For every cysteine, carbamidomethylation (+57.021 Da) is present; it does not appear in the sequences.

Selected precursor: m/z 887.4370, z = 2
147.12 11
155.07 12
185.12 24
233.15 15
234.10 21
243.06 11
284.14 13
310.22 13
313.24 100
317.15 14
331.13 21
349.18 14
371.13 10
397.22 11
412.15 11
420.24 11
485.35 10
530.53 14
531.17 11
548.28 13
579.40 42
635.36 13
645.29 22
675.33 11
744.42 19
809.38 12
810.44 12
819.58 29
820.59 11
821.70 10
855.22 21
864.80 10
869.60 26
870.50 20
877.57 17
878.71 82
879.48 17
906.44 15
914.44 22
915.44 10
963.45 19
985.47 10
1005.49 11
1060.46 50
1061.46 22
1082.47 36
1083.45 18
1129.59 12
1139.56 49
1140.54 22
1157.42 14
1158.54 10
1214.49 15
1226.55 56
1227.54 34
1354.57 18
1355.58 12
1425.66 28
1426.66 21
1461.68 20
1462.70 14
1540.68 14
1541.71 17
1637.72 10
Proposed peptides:
* K[+8.0142]PDAQSGPAGLVCGDQR[+10.0083] | 0.99
Modifications: a heavy SILAC label on K1 and a heavy SILAC label on R17
Monoisotopic mass: 1772.8594 Da
Error: -0.0 ppm
Share of listed intensity explained: 61%
Residues the ladder does not order: G10-L11, G14-D15
Ion assignments: 185.12 is y(1); 234.10 is b(2); 313.24 is y(2); 331.13 is b(3)-H2O; 349.18 is b(3); 420.24 is b(4); 485.35 is y(4); 531.17 is b(5)-NH3; 548.28 is b(5); 635.36 is b(6); 645.29 is y(5); 675.33 is b(7)-NH3; 744.42 is y(6); 819.58 is y(16)²⁺; 878.71 is precursor-H2O²⁺; 914.44 is y(8); 915.44 is y(8) isotope; 985.47 is y(9); 1082.47 is y(10); 1083.45 is y(10) isotope; 1129.59 is b(12); 1139.56 is y(11); 1140.54 is y(11) isotope; 1226.55 is y(12); 1227.54 is y(12) isotope; 1354.57 is y(13); 1355.58 is y(13) isotope; 1425.66 is y(14); 1426.66 is y(14) isotope; 1461.68 is b(15); 1462.70 is b(15) isotope; 1540.68 is y(15); 1637.72 is y(16)

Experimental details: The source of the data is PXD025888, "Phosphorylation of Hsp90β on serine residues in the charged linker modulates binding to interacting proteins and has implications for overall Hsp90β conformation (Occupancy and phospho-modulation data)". The biological source of the sample is Homo sapiens. Mass spectrometer used: Orbitrap Fusion. MS2 resolution: low (0.5 m/z tolerance).